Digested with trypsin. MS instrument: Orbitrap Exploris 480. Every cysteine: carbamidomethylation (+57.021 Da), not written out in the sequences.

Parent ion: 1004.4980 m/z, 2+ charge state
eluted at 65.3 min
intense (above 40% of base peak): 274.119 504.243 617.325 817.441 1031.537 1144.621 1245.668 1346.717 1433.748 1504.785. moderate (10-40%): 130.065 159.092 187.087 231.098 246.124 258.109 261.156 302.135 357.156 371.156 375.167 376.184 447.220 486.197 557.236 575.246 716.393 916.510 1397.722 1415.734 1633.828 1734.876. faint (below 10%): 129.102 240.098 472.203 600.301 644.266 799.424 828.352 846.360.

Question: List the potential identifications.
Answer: SWTEASTTLDVTVLGADNK
Est. probability: 0.99

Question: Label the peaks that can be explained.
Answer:
ion	m/z
y2	261.156
y3	376.184
y4	447.220
y5	504.243
y6	617.325
y7	716.393
y8	817.441
y9	916.510
y10	1031.537
y11	1144.621
y12	1245.668
y13	1346.717
y14	1433.748
y15	1504.785
y16	1633.828
y17	1734.876
b2	274.119
b3	375.167
b5	575.246
y1-H2O	129.102
y6-NH3	600.301
y8-H2O	799.424
y14-H2O	1415.734
b3-H2O	357.156
b4-H2O	486.197
b5-H2O	557.236
b6-H2O	644.266
b8-H2O	846.360
a2	246.124
int(TE)	231.098
int(TEA)	302.135
Imm-W	159.092

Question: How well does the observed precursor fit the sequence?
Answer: By calculation the m/z is 1004.4971, which means an error of +0.9 ppm.

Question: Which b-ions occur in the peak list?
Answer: b2, b3 and b5.

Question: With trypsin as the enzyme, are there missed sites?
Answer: There are none.

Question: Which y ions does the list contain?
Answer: y2, y3, y4, y5, y6, y7, y8, y9, y10, y11, y12, y13, y14, y15, y16 and y17.